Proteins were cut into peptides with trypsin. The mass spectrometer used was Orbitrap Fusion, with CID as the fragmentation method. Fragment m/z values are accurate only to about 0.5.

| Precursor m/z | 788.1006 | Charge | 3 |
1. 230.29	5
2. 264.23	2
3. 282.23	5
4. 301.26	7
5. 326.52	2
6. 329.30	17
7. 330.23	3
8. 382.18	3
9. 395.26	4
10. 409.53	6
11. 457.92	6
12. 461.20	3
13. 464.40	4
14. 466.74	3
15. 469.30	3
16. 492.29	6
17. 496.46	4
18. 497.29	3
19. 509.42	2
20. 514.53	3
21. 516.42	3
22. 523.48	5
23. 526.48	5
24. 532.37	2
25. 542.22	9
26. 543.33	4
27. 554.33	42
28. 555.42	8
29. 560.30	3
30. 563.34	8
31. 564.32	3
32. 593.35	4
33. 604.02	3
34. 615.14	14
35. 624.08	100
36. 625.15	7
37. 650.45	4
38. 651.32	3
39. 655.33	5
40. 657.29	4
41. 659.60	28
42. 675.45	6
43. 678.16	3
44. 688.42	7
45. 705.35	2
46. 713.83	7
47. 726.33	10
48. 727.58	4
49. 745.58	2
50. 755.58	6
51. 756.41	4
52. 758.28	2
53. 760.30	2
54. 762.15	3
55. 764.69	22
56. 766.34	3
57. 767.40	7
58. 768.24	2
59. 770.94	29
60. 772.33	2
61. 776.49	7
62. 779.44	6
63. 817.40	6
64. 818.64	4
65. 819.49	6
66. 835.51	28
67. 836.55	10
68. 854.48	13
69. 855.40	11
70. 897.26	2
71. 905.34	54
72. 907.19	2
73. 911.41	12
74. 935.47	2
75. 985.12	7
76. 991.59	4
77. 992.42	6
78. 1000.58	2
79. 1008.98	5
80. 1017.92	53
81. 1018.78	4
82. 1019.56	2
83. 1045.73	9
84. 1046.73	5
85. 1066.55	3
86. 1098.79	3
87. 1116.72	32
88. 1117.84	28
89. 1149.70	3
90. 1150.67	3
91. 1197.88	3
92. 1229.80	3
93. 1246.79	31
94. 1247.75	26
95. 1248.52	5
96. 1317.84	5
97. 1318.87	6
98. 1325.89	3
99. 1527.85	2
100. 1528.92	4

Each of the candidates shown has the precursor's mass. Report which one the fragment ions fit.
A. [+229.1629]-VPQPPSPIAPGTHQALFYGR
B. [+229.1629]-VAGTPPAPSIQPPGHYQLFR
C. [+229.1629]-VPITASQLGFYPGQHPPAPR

A fits best. b and y ions with a match: 25 for A, 12 for B and 4 for C.

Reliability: 99%
Peak identities: 301.26: a1+ | 329.30: b1+ | 395.26: y3+ | 526.48: a3+ | 542.22: y4+ | 543.33: y4+ M+1 | 554.33: b3+ | 555.42: b3+ M+1 | 624.08: y11++ | 655.33: y5+ | 659.60: y12++ | 726.33: y6+ | 764.69: y14++ | 835.51: b6+ | 836.55: b6+ M+1 | 854.48: y7+ | 905.34: y17++ | 911.41: b16++ | 991.59: y8+ | 1017.92: y19++ | 1045.73: b8+ | 1046.73: b8+ M+1 | 1116.72: b9+ | 1117.84: b9+ M+1 | 1149.70: y10+ | 1246.79: y11+ | 1247.75: y11+ M+1 | 1317.84: y12+ | 1527.85: y14+